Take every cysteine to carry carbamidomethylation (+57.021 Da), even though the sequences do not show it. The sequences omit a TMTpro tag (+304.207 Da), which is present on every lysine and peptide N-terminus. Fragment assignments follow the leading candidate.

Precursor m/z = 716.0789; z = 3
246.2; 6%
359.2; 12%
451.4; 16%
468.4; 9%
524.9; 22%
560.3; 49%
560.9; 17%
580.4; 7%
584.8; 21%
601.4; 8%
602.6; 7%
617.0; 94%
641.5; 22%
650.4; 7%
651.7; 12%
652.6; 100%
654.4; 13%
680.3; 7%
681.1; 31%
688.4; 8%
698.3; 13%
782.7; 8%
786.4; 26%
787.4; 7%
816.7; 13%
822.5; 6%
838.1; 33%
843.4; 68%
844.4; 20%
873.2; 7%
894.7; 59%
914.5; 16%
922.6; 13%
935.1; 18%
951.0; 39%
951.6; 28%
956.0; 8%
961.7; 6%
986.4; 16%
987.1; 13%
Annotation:
246.2 → y2
359.2 → y3
601.4 → y5
786.4 → y7
843.4 → y8
914.5 → y9
822.5 → b5
468.4 → b6++
524.9 → b7++
560.3 → b8++
617.0 → b9++
652.6 → b10++
681.1 → b11++
838.1 → b14++
894.7 → b15++
951.0 → b16++
986.4 → b17++
787.4 → y7 M+1
844.4 → y8 M+1
Ranking:
  M(ox)ADAIILAIAGGQELLAR (0.90)
Elemental formula: C88[13C]7H165N23[15N]2O28S
Matched intensity: 70%
Protein: Protein transport protein Sec31A (SEC31A, O94979)
Position in protein: 595-612

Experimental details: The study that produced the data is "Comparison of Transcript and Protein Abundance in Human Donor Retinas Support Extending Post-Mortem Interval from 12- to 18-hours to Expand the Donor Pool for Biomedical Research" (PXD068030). Source species: Homo sapiens. The sample: material: retina (macular punch inferior to fovea); mixed in multiplex: post-mortem interval 12 h and 18 h, 7 donors; fraction: high pH fraction 31% acetonitrile. Proteins were proteolysed with trypsin. Spectra were acquired by CID fragmentation; the instrument was Orbitrap Eclipse. The fragment scans are low resolution (about ±0.5 m/z).